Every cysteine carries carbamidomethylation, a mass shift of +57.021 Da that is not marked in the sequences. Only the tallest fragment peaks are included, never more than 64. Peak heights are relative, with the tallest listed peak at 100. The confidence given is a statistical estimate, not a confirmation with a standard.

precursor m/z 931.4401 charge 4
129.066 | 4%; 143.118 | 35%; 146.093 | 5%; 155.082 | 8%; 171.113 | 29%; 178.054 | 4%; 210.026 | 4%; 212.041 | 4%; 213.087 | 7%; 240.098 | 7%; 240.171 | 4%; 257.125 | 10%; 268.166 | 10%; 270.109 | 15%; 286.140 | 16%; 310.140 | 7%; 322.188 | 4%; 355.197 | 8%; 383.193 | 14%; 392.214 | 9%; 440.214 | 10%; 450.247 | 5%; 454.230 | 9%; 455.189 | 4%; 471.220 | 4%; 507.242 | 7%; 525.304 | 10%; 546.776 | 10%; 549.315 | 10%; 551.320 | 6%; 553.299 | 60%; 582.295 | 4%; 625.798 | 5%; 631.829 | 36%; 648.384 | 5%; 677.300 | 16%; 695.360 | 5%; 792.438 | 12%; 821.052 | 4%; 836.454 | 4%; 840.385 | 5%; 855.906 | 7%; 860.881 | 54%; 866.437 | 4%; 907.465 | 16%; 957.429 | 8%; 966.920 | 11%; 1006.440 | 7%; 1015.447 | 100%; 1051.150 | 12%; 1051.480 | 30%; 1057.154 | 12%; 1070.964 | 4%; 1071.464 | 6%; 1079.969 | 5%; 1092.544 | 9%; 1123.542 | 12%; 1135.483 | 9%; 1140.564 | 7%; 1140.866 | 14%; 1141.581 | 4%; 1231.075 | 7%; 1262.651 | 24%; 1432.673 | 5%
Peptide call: CPSKAVDPGLPSVKQEPPDPEEDKEENKDDSASK (60%)
Marked peaks: 268.166 int(PGL), 270.109 int(DPG), 286.140 int(AVD), 310.140 int(PPD), 355.197 int(GLPS), 383.193 int(AVDP), 392.214 y4, 507.242 y5, 551.320 int(PGLPSV), 625.798 y11(2+), 677.300 y18(3+), 860.881 y15(2+), 966.920 y17(2+), 1006.440 y18-H2O(2+), 1015.447 y18(2+), 1070.964 y19-H2O(2+), 1071.464 y19-NH3(2+), 1079.969 y19(2+), 1135.483 y20-NH3(2+)

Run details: The material is from Homo sapiens. The sample: strain: U2OS; material: cells; method: Q Exactive HF; fraction: F1. Fragmentation: HCD.